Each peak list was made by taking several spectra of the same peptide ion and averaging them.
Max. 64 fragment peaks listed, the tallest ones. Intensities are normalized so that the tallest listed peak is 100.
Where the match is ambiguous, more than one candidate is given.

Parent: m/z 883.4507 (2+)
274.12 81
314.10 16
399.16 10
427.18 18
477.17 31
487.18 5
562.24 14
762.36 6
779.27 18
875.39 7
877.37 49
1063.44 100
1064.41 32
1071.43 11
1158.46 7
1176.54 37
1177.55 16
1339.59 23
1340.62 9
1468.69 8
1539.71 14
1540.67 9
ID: IIAEYIWVGGSGMDVR, probability 90%
Modifications: none; Formula: C80H124N20O23S; Calculated monoisotopic mass: 1764.8869 Da; Intensity explained: 83%; Cleavages seen: 7 of 15; Protein match: Glutamine synthetase root isozyme 2 (GLN2, P38560); Taxon: Zea mays; Order taken from the database: V8-D14, V15-R16
Identified fragments: 274.12 y2 | 877.37 y9 | 1063.44 y10 | 1176.54 y11 | 1339.59 y12 | 1468.69 y13 | 1539.71 y14 | 427.18 b4 | 1158.46 y11-H2O | 399.16 a4 | 562.24 a5 | 875.39 parent-NH3^2 | 1064.41 y10 isotope | 1177.55 y11 isotope | 1340.62 y12 isotope | 1540.67 y14 isotope

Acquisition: The specimen is from Zea mays. The fragmentation method was HCD. Fragment m/z values are accurate only to about 0.5.